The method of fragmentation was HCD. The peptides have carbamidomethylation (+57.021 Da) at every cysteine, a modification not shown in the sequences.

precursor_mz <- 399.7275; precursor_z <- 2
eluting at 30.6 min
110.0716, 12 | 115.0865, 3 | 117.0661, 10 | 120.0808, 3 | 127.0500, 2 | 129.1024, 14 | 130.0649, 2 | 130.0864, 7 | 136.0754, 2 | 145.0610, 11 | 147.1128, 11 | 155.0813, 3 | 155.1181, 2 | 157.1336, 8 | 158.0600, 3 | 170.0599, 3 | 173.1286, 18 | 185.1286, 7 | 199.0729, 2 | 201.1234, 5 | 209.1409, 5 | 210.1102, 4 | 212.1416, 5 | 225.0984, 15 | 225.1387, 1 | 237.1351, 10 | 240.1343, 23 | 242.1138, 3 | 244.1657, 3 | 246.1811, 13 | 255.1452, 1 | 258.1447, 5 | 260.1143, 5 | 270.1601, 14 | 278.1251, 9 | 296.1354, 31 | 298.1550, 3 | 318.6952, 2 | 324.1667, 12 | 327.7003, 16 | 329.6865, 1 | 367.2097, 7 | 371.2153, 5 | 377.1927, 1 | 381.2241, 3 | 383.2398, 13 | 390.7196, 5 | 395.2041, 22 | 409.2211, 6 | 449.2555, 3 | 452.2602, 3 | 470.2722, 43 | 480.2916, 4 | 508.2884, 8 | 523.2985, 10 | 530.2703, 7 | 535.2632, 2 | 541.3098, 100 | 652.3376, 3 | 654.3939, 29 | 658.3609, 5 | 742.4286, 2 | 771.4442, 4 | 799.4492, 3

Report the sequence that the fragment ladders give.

The precursor appears at m/z 399.7275 with charge 2+; its neutral mass is 797.440 Da.

Reading the y ions from the C-terminus, with water plus a proton (19.018) as the start:
y1 147.1128: +128.0950 = K
y2 246.1811: +99.0683 = V
y3 383.2398: +137.0587 = H
y4 470.2722: +87.0324 = S
y5 541.3098: +71.0376 = A
y6 654.3939: +113.0841 = L/I
Gap from the last y ion to MH+: 144.05 = a gap consistent with G + S

Stepping through the b ions from the N-terminus, beginning from a proton (1.007):
b2 145.0610: +144.0537 = a gap consistent with G + S
b3 258.1447: +113.0837 = L/I
b ion 652.3376: +394.1929 = a gap (residues unknown)
The whole peptide (MH+ - H2O) lies 128.10 above the last b ion, matching K

Combined: [gap 144.0537]LASHVK. These steps give only the mass of each gap. L = Leu or Ile.

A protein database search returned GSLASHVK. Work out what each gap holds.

The gap of 144.0537 is GS, calculated 144.053.
The peptide's calculated mass is 797.440 Da.

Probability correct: 0.99
Interpreted peaks:
y1 147.1128
y2 246.1811
y3 383.2398
y4 470.2722
y5 541.3098
y6 654.3939
y6++ 327.7003
y7++ 371.2153
b2 145.0610
b3 258.1447
b7 652.3376
y1-H2O 129.1024
y1-NH3 130.0864
y4-H2O 452.2602
y5-H2O 523.2985
y6-H2O++ 318.6952
b2-H2O 127.0500
b3-H2O 240.1343
b6-H2O 535.2632
a2 117.0661
p-H2O++ 390.7196
internal LA-CO 157.1336
internal SL-CO 173.1286
internal LA 185.1286
internal SL 201.1234
internal HV-CO 209.1409
internal SH 225.0984
internal HV 237.1351
internal ASH-H2O 278.1251
internal ASH 296.1354
internal SHV 324.1667
internal ASHV 395.2041
internal LASH 409.2211
imm H 110.0716